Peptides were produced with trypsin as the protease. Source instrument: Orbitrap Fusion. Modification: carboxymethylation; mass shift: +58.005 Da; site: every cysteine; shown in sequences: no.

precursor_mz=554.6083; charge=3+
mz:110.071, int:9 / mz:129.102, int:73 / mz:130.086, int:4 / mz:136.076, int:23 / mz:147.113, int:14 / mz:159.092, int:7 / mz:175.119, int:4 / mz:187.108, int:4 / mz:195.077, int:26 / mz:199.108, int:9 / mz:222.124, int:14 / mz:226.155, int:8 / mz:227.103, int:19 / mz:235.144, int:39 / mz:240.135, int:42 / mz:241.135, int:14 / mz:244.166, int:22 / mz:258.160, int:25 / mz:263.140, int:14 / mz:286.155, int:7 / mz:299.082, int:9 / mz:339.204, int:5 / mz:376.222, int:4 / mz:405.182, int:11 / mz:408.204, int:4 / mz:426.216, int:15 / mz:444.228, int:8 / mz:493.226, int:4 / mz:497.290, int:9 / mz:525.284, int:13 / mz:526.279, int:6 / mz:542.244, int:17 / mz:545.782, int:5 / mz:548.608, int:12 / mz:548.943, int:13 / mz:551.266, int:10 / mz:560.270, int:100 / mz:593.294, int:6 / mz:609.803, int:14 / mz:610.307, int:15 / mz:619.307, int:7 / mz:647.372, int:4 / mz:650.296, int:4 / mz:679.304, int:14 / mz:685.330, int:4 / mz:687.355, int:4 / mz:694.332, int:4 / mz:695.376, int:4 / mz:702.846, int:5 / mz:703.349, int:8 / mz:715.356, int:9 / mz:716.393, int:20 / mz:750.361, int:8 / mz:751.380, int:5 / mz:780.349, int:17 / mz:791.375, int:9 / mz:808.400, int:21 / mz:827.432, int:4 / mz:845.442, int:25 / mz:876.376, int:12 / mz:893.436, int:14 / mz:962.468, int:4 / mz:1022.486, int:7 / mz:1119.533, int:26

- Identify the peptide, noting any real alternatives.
  EKWVPEITHHCPK, almost certain, 99%

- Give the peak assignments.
  560.270	y9^2
129.102	y1-H2O
240.135	b2-H2O
1119.533	y9
258.160	int(WV-CO)
244.166	y2
227.103	int(PE)
542.244	y4
780.349	y6
426.216	b3-H2O
610.307	y10^2 13C
147.113	y1
679.304	y5
609.803	y10^2
893.436	y7
548.943	p-NH3^3
525.284	b4-H2O
548.608	p-H2O^3
405.182	y3
551.266	y9-H2O^2
299.082	int(HC)
110.071	H immonium
199.108	int(PE-CO)
715.356	int(PEITHH)
703.349	y11^2 13C
226.155	y2-H2O
444.228	b3
159.092	W immonium
286.155	int(WV)
1022.486	y8
702.846	y11^2
751.380	b6-H2O
694.332	y11-NH3^2
130.086	y1-NH3

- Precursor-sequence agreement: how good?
  Compared with the calculated m/z (554.6083), the error amounts to -0.1 ppm.

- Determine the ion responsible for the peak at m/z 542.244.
  At m/z 542.244 the ion is y4, which denotes the last 4 residues (HCPK), charge 1+.

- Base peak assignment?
  The ion y9^2 accounts for m/z 560.270: the last 9 residues (PEITHHCPK), charge 2+.